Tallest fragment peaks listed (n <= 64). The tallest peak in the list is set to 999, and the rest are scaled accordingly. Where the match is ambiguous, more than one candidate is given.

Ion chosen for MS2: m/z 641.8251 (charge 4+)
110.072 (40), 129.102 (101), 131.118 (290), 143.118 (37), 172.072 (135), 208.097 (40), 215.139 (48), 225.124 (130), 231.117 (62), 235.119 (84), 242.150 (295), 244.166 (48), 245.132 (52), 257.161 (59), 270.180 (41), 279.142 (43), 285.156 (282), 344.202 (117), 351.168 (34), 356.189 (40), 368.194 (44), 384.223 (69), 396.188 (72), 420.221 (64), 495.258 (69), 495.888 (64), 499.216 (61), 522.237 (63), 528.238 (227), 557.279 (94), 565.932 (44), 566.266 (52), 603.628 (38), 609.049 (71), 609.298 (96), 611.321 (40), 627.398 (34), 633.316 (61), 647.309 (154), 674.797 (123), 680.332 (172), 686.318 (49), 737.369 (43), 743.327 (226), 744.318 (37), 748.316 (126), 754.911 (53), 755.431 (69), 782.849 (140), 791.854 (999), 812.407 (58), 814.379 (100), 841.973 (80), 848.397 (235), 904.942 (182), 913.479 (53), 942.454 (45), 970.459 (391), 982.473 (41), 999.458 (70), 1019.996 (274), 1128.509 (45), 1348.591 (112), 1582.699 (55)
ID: LQNGLVMLLPHGYEGQGAEHSSAR (0.99)
Theoretical neutral mass: 2563.2602 Da | Precursor mass error: +4.3 ppm | Matched intensity: 75% | Backbone bonds with an ion: 15 of 23 | Species: Cellulophaga lytica | Residues the ladder does not order: L1-Q2, G4-L5, G12-Y13, G15-Q16, G17-A18, S21-R24
Explained peaks: {"420.221": "y(4)", "557.279": "y(5)", "279.142": "y(5)^2", "686.318": "y(6)", "814.379": "y(8)", "999.458": "y(10)", "1128.509": "y(11)", "1348.591": "y(13)", "674.797": "y(13)^2", "743.327": "y(14)^2", "495.888": "y(14)^3", "1582.699": "y(15)", "791.854": "y(15)^2", "528.238": "y(15)^3", "848.397": "y(16)^2", "565.932": "y(16)^3", "904.942": "y(17)^2", "603.628": "y(17)^3", "970.459": "y(18)^2", "647.309": "y(18)^3", "1019.996": "y(19)^2", "680.332": "y(19)^3", "242.150": "b(2)", "356.189": "b(3)", "782.849": "y(15)-18^2", "225.124": "b(2)-17", "396.188": "b(4)-17", "172.072": "internal-NG", "231.117": "internal-VM", "235.119": "internal-PH", "245.132": "internal-ML", "270.180": "internal-GLV", "285.156": "internal-NGL", "344.202": "internal-LVM", "384.223": "internal-NGLV", "110.072": "imm(H)", "566.266": "y(16)^3 isotope"}

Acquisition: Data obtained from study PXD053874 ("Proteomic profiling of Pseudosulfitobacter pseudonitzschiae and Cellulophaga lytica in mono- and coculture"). Species in the dataset: Cellulophaga lytica and Pseudosulfitobacter pseudonitzschiae. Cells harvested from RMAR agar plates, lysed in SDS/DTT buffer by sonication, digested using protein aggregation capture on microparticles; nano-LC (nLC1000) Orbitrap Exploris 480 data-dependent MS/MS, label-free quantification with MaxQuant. The sample: material: cells from agar colonies; medium: RMAR agar (1.2% agar). The peptides result from digestion with trypsin. Spectra were recorded on Orbitrap Exploris 480 using HCD fragmentation.